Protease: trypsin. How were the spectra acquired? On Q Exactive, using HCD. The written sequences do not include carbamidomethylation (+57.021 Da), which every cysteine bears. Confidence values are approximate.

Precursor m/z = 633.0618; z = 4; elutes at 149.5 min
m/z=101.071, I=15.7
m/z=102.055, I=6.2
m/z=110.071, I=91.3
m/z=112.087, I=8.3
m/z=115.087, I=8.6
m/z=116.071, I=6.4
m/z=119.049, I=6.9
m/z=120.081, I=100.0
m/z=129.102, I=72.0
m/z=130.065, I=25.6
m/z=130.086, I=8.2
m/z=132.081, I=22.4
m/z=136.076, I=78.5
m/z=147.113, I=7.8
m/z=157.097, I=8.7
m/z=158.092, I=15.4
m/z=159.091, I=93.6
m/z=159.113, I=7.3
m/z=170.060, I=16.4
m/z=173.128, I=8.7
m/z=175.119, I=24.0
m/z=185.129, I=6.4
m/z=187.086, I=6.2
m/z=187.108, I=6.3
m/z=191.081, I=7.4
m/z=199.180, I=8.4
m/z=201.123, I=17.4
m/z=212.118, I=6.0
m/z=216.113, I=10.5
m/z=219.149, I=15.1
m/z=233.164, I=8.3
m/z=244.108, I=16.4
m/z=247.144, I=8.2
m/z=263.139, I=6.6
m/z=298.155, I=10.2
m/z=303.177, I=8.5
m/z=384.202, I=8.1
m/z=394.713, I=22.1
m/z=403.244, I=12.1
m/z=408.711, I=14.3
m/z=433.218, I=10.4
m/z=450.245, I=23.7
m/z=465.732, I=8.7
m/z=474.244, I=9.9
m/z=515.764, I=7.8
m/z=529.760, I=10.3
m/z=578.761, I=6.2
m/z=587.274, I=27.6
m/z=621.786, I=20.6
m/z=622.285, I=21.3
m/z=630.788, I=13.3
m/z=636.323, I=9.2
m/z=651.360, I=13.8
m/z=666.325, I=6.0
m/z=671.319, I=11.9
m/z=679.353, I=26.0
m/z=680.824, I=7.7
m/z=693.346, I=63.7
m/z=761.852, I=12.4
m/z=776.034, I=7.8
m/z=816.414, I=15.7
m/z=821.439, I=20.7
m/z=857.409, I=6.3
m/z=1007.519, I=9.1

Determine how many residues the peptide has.
Residue count: 21.

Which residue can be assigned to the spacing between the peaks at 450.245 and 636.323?
That is a gap of 186.078, so it matches tryptophan (W) (residue mass 186.079).

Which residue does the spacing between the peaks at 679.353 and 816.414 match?
The distance between the peaks is 137.061, which fits the residue mass of histidine (H), 137.059.

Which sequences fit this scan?
* FVRFEHGGQDSVYWKGWFGAR [99%]

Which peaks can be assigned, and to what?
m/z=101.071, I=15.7 [immonium Q]
m/z=102.055, I=6.2 [immonium E]
m/z=110.071, I=91.3 [immonium H]
m/z=112.087, I=8.3 [immonium R-NH3]
m/z=115.087, I=8.6 [unassigned]
m/z=116.071, I=6.4 [unassigned]
m/z=119.049, I=6.9 [unassigned]
m/z=120.081, I=100.0 [immonium F]
m/z=129.102, I=72.0 [unassigned]
m/z=130.065, I=25.6 [unassigned]
m/z=130.086, I=8.2 [unassigned]
m/z=132.081, I=22.4 [unassigned]
m/z=136.076, I=78.5 [immonium Y]
m/z=147.113, I=7.8 [unassigned]
m/z=157.097, I=8.7 [unassigned]
m/z=158.092, I=15.4 [y1-NH3]
m/z=159.091, I=93.6 [immonium W]
m/z=159.113, I=7.3 [internal SV-CO]
m/z=170.060, I=16.4 [unassigned]
m/z=173.128, I=8.7 [unassigned]
m/z=175.119, I=24.0 [y1]
m/z=185.129, I=6.4 [unassigned]
m/z=187.086, I=6.2 [unassigned]
m/z=187.108, I=6.3 [internal SV]
m/z=191.081, I=7.4 [unassigned]
m/z=199.180, I=8.4 [unassigned]
m/z=201.123, I=17.4 [unassigned]
m/z=212.118, I=6.0 [unassigned]
m/z=216.113, I=10.5 [internal GW-CO]
m/z=219.149, I=15.1 [a2]
m/z=233.164, I=8.3 [unassigned]
m/z=244.108, I=16.4 [internal GW]
m/z=247.144, I=8.2 [b2]
m/z=263.139, I=6.6 [internal VY]
m/z=298.155, I=10.2 [unassigned]
m/z=303.177, I=8.5 [y3]
m/z=384.202, I=8.1 [unassigned]
m/z=394.713, I=22.1 [unassigned]
m/z=403.244, I=12.1 [b3]
m/z=408.711, I=14.3 [b6++]
m/z=433.218, I=10.4 [y4-NH3]
m/z=450.245, I=23.7 [y4]
m/z=465.732, I=8.7 [b8++]
m/z=474.244, I=9.9 [unassigned]
m/z=515.764, I=7.8 [unassigned]
m/z=529.760, I=10.3 [b9++]
m/z=578.761, I=6.2 [b10-NH3++]
m/z=587.274, I=27.6 [b10++]
m/z=621.786, I=20.6 [b11-H2O++]
m/z=622.285, I=21.3 [b11-H2O++ iso1]
m/z=630.788, I=13.3 [b11++]
m/z=636.323, I=9.2 [y5]
m/z=651.360, I=13.8 [a5]
m/z=666.325, I=6.0 [unassigned]
m/z=671.319, I=11.9 [b12-H2O++]
m/z=679.353, I=26.0 [b5]
m/z=680.824, I=7.7 [unassigned]
m/z=693.346, I=63.7 [y6]
m/z=761.852, I=12.4 [b13++]
m/z=776.034, I=7.8 [unassigned]
m/z=816.414, I=15.7 [b6]
m/z=821.439, I=20.7 [y7]
m/z=857.409, I=6.3 [y15++]
m/z=1007.519, I=9.1 [y8]

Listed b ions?
b2, b3, b5, b6, b8, b9, b10, b11 and b13.

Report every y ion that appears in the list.
y1, y3, y4, y5, y6, y7, y8 and y15.

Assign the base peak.
Peak m/z 120.081 -> immonium F: the immonium ion of phenylalanine.

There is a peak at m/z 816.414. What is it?
The ion b6 gives the peak at m/z 816.414; it corresponds to the first 6 residues (FVRFEH), charge 1+.